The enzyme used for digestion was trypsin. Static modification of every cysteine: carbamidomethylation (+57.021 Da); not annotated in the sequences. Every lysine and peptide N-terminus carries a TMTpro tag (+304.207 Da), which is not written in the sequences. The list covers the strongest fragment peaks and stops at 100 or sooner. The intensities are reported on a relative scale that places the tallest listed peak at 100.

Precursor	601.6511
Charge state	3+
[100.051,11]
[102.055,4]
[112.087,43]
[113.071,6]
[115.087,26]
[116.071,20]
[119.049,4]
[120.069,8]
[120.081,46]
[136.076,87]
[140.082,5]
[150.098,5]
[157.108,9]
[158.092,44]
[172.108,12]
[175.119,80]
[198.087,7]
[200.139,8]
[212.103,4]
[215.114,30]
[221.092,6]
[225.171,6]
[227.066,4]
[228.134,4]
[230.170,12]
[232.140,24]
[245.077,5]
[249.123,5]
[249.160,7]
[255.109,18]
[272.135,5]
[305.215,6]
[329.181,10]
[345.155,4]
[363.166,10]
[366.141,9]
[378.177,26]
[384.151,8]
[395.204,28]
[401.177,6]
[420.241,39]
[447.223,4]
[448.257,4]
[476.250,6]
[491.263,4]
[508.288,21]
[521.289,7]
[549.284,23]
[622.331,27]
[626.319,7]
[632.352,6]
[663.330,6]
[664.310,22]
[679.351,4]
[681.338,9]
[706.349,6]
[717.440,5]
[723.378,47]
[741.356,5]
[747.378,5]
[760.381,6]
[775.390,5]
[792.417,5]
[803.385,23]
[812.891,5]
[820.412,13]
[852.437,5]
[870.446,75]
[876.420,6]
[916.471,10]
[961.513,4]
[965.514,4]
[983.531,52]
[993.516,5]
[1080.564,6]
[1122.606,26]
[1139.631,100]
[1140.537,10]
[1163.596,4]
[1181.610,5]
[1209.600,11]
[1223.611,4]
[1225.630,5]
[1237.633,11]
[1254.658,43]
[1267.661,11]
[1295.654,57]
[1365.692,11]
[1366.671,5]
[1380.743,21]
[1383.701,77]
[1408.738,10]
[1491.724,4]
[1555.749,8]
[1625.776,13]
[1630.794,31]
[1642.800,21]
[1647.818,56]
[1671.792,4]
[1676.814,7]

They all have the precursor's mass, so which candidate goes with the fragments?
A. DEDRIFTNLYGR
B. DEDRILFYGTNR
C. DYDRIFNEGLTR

Choose A, DEDRIFTNLYGR.

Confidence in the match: 0.99
Peak annotations: 102.055 is imm. E; 112.087 is imm. R-NH3; 120.081 is imm. F; 136.076 is imm. Y; 157.108 is y1-H2O; 158.092 is y1-NH3; 175.119 is y1; 200.139 is internal NL-CO; 215.114 is y2-NH3; 221.092 is internal YG; 227.066 is internal ED-H2O; 228.134 is internal NL; 232.140 is y2; 245.077 is internal ED; 249.123 is internal FT; 272.135 is internal DR; 305.215 is cleaved tag; 329.181 is internal TNL; 345.155 is internal FTN-H2O; 363.166 is internal FTN; 378.177 is y3-NH3; 395.204 is y3; 401.177 is internal EDR; 420.241 is b1; 476.250 is internal IFTN; 491.263 is y4-NH3; 508.288 is y4; 521.289 is a2; 549.284 is b2; 622.331 is y5; 664.310 is b3; 706.349 is y6-NH3; 723.378 is y6; 792.417 is a4; 803.385 is b4-NH3; 820.412 is b4; 852.437 is y7-H2O; 870.446 is y7; 916.471 is b5-NH3; 965.514 is y8-H2O; 983.531 is y8; 1080.564 is b6; 1122.606 is y9-NH3; 1139.631 is y9; 1163.596 is b7-H2O; 1181.610 is b7; 1237.633 is y10-NH3; 1254.658 is y10; 1267.661 is a8; 1295.654 is b8; 1365.692 is y11-H2O; 1366.671 is y11-NH3; 1380.743 is a9; 1383.701 is y11; 1408.738 is b9